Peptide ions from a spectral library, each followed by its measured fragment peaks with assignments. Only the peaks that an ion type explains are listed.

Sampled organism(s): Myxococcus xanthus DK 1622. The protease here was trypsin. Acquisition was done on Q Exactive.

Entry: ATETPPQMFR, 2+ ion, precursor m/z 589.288
84.045 9 immonium E-H2O
102.056 25 immonium E
120.081 28 immonium F
145.097 26 a2
155.082 33 b2-H2O
158.093 6 y1-NH3
173.092 31 b2
175.119 27 y1
203.103 7 int(TE-CO)
213.087 15 int(TE-H2O)
231.097 14 int(TE)
284.124 24 b3-H2O
302.135 6 b3
339.674 16 y5²⁺
388.200 74 y6²⁺
453.225 7 y3
678.338 35 y5
775.392 100 y6
876.443 24 y7
987.464 7 y8-H2O
1005.483 14 y8
Reliability: secure, 99%

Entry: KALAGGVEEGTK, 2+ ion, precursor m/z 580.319
84.081 100 immonium K-NH3
86.097 9 immonium L/I
101.108 14 a1
129.102 88 y1-H2O
130.086 4 y1-NH3
147.113 11 y1
182.129 4 b2-H2O
183.113 11 b2-NH3
200.140 14 b2
248.162 3 y2
295.213 12 b3-H2O
305.182 14 y3
313.223 4 b3
384.262 8 b4
434.224 12 y4
563.275 4 y5
719.352 5 y7
776.379 21 y8
847.415 31 y9
942.488 3 y10-H2O
960.496 26 y10
1031.538 19 y11
Reliability: secure, 99%

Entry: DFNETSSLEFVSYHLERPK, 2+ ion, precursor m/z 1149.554
235.109 27 a2
244.093 18 int(NE)
529.305 26 y4
779.447 59 y6
802.918 22 y13²⁺
1029.538 100 y8
1128.615 23 y9
1275.671 61 y10
1404.719 64 y11
1517.806 31 y12
1691.866 67 y14
Reliability: secure, 99%

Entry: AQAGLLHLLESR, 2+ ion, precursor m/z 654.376
101.072 20 immonium Q
102.055 14 immonium E
110.072 41 immonium H
175.119 41 y1
183.077 38 b2-NH3
200.103 100 b2
242.150 25 int(AGL)
251.150 12 int(LH)
262.151 58 y2
328.162 17 b4
377.715 17 y6²⁺
441.244 14 b5
504.280 29 y4
519.309 15 y9²⁺
554.825 25 y10²⁺
610.348 17 y11-NH3²⁺
617.364 34 y5
754.421 86 y6
867.505 52 y7
1037.614 37 y9
1108.650 68 y10
Reliability: secure, 99%